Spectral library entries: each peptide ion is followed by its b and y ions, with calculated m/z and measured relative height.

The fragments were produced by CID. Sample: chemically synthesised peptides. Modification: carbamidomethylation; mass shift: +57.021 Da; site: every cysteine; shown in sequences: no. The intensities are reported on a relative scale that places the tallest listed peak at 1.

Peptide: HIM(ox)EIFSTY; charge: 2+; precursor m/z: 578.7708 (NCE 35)
182.081 0.24 (y1)
251.150 0.02 (b2)
283.129 0.26 (y2)
320.660 0.02 (b5++)
370.161 0.47 (y3)
394.194 0.12 (b6++)
398.186 0.23 (b3)
437.710 0.02 (b7++)
488.234 0.21 (b8++)
517.229 0.44 (y4)
527.228 0.05 (b4)
630.313 0.03 (y5)
640.312 0.79 (b5)
787.381 1.00 (b6)
874.413 0.39 (b7)
975.460 0.79 (b8)

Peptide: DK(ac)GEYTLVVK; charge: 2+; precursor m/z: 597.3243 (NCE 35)
246.181 0.18 (y2)
286.140 0.30 (b2)
343.161 0.06 (b3)
345.250 0.10 (y3)
458.334 0.05 (y4)
472.204 0.10 (b4)
524.271 0.01 (b9++)
539.811 0.08 (y9++)
559.381 0.09 (y5)
635.267 0.03 (b5)
722.445 0.23 (y6)
736.315 0.02 (b6)
849.399 0.06 (b7)
851.487 0.08 (y7)
908.509 1.00 (y8)
948.467 0.23 (b8)
1047.536 0.09 (b9)

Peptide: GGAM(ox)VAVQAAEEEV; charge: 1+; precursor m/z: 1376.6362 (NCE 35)
503.228 0.02 (b6)
602.297 0.10 (b7)
730.355 0.16 (b8)
775.347 0.18 (y7)
801.392 0.27 (b9)
872.429 0.36 (b10)
874.415 0.11 (y8)
945.452 0.03 (y9)
1001.472 0.45 (b11)
1044.521 0.01 (y10)
1130.515 0.60 (b12)
1191.556 0.03 (y11)
1259.557 1.00 (b13)

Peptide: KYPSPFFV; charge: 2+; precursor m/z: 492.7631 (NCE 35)
265.155 0.28 (y2)
292.166 0.13 (b2)
360.689 0.02 (b6++)
389.218 0.05 (b3)
412.223 0.02 (y3)
434.224 1.00 (b7++)
476.250 0.19 (b4)
509.276 0.19 (y4)
573.303 0.01 (b5)
596.308 0.08 (y5)
693.361 0.20 (y6)
720.372 0.49 (b6)
867.440 0.51 (b7)

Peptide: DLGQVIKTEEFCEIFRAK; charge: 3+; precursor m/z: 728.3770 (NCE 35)
229.118 0.07 (b2)
286.140 0.03 (b3)
374.251 0.04 (y3)
382.227 0.02 (y6++)
414.198 0.05 (b4)
462.242 0.06 (y7++)
513.267 0.11 (b5)
521.319 0.20 (y4)
535.776 0.16 (y8++)
557.293 0.02 (b10++)
600.298 0.08 (y9++)
626.351 0.08 (b6)
630.827 0.02 (b11++)
634.404 0.16 (y5)
664.819 0.05 (y10++)
710.842 0.10 (b12++)
715.343 0.17 (y11++)
754.446 0.02 (b7)
763.446 0.19 (y6)
775.364 0.03 (b13++)
779.390 0.18 (y12++)
835.932 0.87 (y13++)
855.493 0.04 (b8)
885.466 0.79 (y14++)
905.440 0.04 (b15++)
923.477 0.16 (y7)
949.496 0.14 (y15++)
978.006 1.00 (y16++)
983.491 0.13 (b16++)
984.536 0.05 (b9)
1019.009 0.13 (b17++)
1034.548 0.01 (y17++)
1070.545 0.05 (y8)
1113.579 0.12 (b10)
1199.588 0.02 (y9)
1260.647 0.03 (b11)
1429.678 0.03 (y11)

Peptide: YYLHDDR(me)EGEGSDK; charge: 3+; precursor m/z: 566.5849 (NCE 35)
327.134 0.18 (b2)
346.656 0.02 (b5++)
406.193 0.04 (y4)
440.218 0.02 (b3)
446.212 0.08 (y8++)
489.227 0.02 (b7++)
503.725 0.45 (y9++)
535.236 0.09 (y5)
553.749 0.04 (b8++)
561.239 0.12 (y10++)
577.277 0.02 (b4)
592.257 0.01 (y6)
629.768 0.50 (y11++)
646.781 0.03 (b10++)
675.291 0.01 (b11++)
686.310 1.00 (y12++)
692.304 0.14 (b5)
718.807 0.02 (b12++)
767.842 0.09 (y13++)
776.321 0.22 (b13++)
807.331 0.02 (b6)
891.417 0.01 (y8)
1006.444 0.01 (y9)

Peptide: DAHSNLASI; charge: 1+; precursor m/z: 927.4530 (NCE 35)
324.130 0.05 (b3)
411.162 0.06 (b4)
525.205 0.11 (b5)
604.330 0.03 (y6)
638.289 0.60 (b6)
709.326 1.00 (b7)
741.389 0.26 (y7)
796.358 0.45 (b8)
812.426 0.07 (y8)

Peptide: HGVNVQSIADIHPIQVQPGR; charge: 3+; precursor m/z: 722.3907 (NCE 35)
294.156 0.02 (b3)
329.193 0.05 (y3)
408.199 0.02 (b4)
447.761 0.08 (y8++)
457.252 0.04 (y4)
507.267 0.13 (b5)
516.291 0.07 (y9++)
556.320 0.05 (y5)
572.833 0.18 (y10++)
630.346 0.02 (y11++)
635.326 0.05 (b6)
636.328 0.24 (b12++)
665.865 0.04 (y12++)
684.379 0.09 (y6)
741.397 0.02 (b14++)
765.923 0.03 (y14++)
797.463 0.05 (y7)
805.426 0.03 (b15++)
829.952 0.05 (y15++)
835.442 0.03 (b8)
854.960 0.03 (b16++)
879.487 0.04 (y16++)
894.516 1.00 (y8)
906.479 0.02 (b9)
918.989 0.08 (b17++)
936.508 0.14 (y17++)
986.042 0.16 (y18++)
1014.553 0.18 (y19++)
1021.506 0.44 (b10)
1031.574 0.09 (y9)
1134.590 0.25 (b11)
1144.659 0.03 (y10)
1259.686 0.01 (y11)
1271.649 0.04 (b12)

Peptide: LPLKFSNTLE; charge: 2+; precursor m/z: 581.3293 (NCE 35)
211.144 0.08 (b2)
261.145 0.14 (y2)
324.228 0.12 (b3)
362.192 0.03 (y3)
400.737 0.02 (b7++)
419.719 0.02 (y7++)
451.261 0.16 (b8++)
452.323 0.15 (b4)
476.235 0.15 (y4)
507.803 0.35 (b9++)
524.787 1.00 (y9++)
563.267 0.31 (y5)
599.392 0.06 (b5)
686.424 0.11 (b6)
710.336 0.07 (y6)
800.466 0.11 (b7)
838.430 0.13 (y7)
901.514 0.42 (b8)
951.515 0.16 (y8)
1014.598 0.30 (b9)
1048.567 0.06 (y9)

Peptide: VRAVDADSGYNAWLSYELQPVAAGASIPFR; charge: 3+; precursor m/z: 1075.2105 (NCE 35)
419.240 0.32 (y3)
426.282 0.02 (b4)
532.324 0.09 (y4)
541.309 0.03 (b5)
543.309 0.11 (y11++)
607.338 0.03 (y12++)
610.289 0.02 (b12++)
612.346 0.02 (b6)
619.356 0.10 (y5)
690.393 0.05 (y6)
703.328 0.03 (b13++)
727.373 0.05 (b7)
728.401 0.02 (y14++)
747.415 0.25 (y7)
759.870 0.02 (b14++)
803.386 0.04 (b15++)
814.405 0.02 (b8)
818.452 0.15 (y8)
853.449 0.02 (y16++)
871.427 0.03 (b9)
884.918 0.04 (b16++)
889.489 0.17 (y9)
909.991 0.03 (y17++)
949.439 0.25 (b17++)
988.557 0.07 (y10)
1005.981 0.15 (b18++)
1034.490 0.07 (b10)
1038.549 0.02 (y19++)
1085.610 1.00 (y11)
1118.537 0.02 (b20++)
1148.533 0.02 (b11)
1168.071 0.03 (b21++)
1177.102 0.01 (y21++)
1203.590 0.05 (b22++)
1213.669 0.28 (y12)
1219.570 0.08 (b12)
1239.108 0.07 (b23++)
1249.129 0.02 (y23++)
1267.619 0.03 (b24++)
1303.138 0.24 (b25++)
1306.643 0.01 (y24++)
1326.753 0.10 (y13)
1342.161 0.02 (y25++)
1346.654 0.12 (b26++)
1403.196 0.29 (b27++)
1405.650 0.10 (b13)
1455.795 0.07 (y14)
1518.734 0.09 (b14)
1525.256 0.03 (b29++)
1605.766 0.05 (b15)
1618.859 0.02 (y15)
1705.891 0.01 (y16)
1768.829 0.03 (b16)
1897.871 0.02 (b17)

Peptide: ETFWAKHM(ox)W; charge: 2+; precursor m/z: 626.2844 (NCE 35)
205.097 0.02 (y1)
231.098 0.02 (b2)
352.133 0.13 (y2)
378.166 0.04 (b3)
437.705 0.04 (y6++)
450.722 0.02 (b7++)
489.191 0.13 (y3)
511.239 0.29 (y7++)
524.239 0.29 (b8++)
561.763 0.17 (y8++)
564.245 0.04 (b4)
617.286 1.00 (y4)
635.282 0.03 (b5)
688.324 0.25 (y5)
763.377 0.01 (b6)
874.403 0.18 (y6)
900.436 0.02 (b7)
1021.471 0.05 (y7)
1047.472 0.04 (b8)

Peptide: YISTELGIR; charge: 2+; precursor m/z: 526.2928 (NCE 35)
175.119 0.01 (y1)
277.155 0.26 (b2)
288.203 0.02 (y2)
345.224 0.07 (y3)
364.187 0.03 (b3)
458.309 0.08 (y4)
587.351 0.04 (y5)
594.277 0.04 (b5)
688.399 0.06 (y6)
707.361 0.03 (b6)
775.431 1.00 (y7)
877.467 0.02 (b8)
888.515 0.01 (y8)